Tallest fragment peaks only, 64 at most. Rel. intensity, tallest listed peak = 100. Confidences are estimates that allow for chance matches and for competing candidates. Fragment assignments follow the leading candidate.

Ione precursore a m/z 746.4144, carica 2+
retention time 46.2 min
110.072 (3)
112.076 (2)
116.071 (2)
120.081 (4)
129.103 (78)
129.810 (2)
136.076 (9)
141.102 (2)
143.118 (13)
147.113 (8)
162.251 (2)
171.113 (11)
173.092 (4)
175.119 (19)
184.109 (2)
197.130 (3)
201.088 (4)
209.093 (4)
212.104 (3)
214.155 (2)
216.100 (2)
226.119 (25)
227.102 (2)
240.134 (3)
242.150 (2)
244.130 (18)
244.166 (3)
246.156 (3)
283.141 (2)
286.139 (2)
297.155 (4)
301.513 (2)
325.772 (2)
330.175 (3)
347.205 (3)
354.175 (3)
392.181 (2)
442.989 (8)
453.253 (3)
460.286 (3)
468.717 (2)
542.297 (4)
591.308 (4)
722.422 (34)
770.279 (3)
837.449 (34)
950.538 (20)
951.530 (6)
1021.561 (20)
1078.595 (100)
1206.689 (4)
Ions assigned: Y immonium = 136.076, a2 = 143.118, b2 = 171.113, internal-TA = 173.092, y1 = 175.119, internal-GAI = 242.150, internal-DK = 244.130, y2 = 246.156, b3 = 286.139, y3-NH3 = 330.175, y3 = 347.205, internal-IDY = 392.181, b5-H2O = 453.253, y4 = 460.286, b6 = 542.297, y6 = 722.422, y7 = 837.449, y8 = 950.538, y9 = 1021.561, y10 = 1078.595, y11 = 1206.689
Proposed peptide: VADKGAIDYVLTAR [confident]
Calculated monoisotopic mass: 1490.8093 Da
Precursor error: +3.3 ppm
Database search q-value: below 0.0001
Neutral mass: 1490.814 Da
Order not shown by the fragments: V1-A2, Y9-V10

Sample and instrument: Conditions of this sample: material: cell pellet. The sample was digested using trypsin. Run on Q Exactive.